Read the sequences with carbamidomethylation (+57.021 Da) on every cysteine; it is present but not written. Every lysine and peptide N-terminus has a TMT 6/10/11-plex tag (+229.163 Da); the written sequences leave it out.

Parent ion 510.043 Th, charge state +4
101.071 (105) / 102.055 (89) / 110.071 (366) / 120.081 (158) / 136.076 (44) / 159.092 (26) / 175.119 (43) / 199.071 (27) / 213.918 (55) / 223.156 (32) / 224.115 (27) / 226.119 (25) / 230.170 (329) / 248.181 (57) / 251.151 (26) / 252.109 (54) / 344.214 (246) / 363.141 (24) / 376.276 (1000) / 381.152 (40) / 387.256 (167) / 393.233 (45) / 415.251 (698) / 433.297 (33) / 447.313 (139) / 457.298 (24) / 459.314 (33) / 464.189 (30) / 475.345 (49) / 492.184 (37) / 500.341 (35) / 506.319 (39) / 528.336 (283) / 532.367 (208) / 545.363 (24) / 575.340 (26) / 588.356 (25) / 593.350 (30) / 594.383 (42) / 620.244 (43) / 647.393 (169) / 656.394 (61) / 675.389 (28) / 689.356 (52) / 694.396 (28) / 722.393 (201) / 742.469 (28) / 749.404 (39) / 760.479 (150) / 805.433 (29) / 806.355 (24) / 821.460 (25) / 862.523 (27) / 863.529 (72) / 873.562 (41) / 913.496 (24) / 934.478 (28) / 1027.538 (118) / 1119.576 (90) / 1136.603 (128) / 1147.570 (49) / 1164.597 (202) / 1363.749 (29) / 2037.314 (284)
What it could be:
1. NALQQENHIIDGVK 99%
Modifications: only the fixed ones | Elemental formula: C83[13C]8H151N23[15N]2O27 | Bonds covered: 12 of 13 | Protein match: SRA stem-loop-interacting RNA-binding protein, mitochondrial (SLIRP, Q9GZT3) | Position in protein: 75-88 | Taxon: Homo sapiens | Neutral mass: 2036.143 Da | Stretches of unproven order: Q5-E6
Annotation: y1 at 376.276, y2 at 475.345, y3 at 532.367, y4 at 647.393, y5 at 760.479, y6 at 873.562, b1 at 344.214, b2 at 415.251, b3 at 528.336, b4 at 656.394, b6 at 913.496, b7 at 1027.538, b8 at 1164.597, y5-H2O at 742.469, y10-H2O at 1363.749, b8-NH3 at 1147.570, a2 at 387.256, a3 at 500.341, a8 at 1136.603, int(HI-CO) at 223.156, int(NH-CO) at 224.115, int(HI) at 251.151, int(NH) at 252.109, int(ENH-H2O) at 363.141, int(ENH) at 381.152, Imm-Q at 101.071, Imm-E at 102.055, Imm-H at 110.071, whole tag at 230.170

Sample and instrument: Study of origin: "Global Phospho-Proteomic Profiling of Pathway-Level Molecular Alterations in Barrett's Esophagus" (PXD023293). Species of origin: Homo sapiens. Experimental condition: material: esophageal biopsy; multiplexed: Barrett's esophagus, paired adjacent normal and non-Barrett's control biopsies. Peptides were produced with trypsin as the protease. The mass spectrometer used for acquisition was Q Exactive HF-X. These are deconvoluted peaks, so an ion of higher charge, the precursor included, can appear at its 1+ m/z.